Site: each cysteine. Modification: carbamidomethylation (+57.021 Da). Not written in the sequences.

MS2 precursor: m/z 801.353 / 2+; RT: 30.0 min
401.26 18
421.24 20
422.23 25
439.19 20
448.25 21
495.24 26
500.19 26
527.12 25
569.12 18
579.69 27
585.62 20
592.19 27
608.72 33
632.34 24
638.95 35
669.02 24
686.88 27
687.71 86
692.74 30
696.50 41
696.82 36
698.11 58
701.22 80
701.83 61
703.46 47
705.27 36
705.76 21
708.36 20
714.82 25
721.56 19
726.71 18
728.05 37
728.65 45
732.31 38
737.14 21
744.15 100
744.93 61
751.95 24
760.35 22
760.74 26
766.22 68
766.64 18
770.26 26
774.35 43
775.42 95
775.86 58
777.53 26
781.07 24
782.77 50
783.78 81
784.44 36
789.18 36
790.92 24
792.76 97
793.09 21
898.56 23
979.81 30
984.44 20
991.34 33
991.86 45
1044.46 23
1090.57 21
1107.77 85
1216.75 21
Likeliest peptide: AEMYTGDEICREK
Assignment confidence: 0.99
Modified residues: only the fixed ones
Calculated mass: 1600.6861 Da
Intensity explained: 16%
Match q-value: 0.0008
Order not fixed by the main ion series: A1-E2, M3-Y4, T5-E8, C10-K13
Matched peaks: 495.24 -> b4+, 592.19 -> y4+, 701.22 -> y11++, 705.27 -> y5+, 792.76 -> p-H2O++, 1090.57 -> y9-NH3+, 1107.77 -> y9+

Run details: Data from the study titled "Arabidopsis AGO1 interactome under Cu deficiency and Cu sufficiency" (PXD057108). Organism of origin: Arabidopsis thaliana. Experimental condition: strain: Col-0; material: seedlings; time: 12 days growth; extract: Strep-Tactin affinity purification of TST-AGO1 complexes. Proteins were subjected to digestion with trypsin. Fragmentation by CID; spectra measured on Orbitrap Fusion. MS2 resolution: low (0.5 m/z tolerance).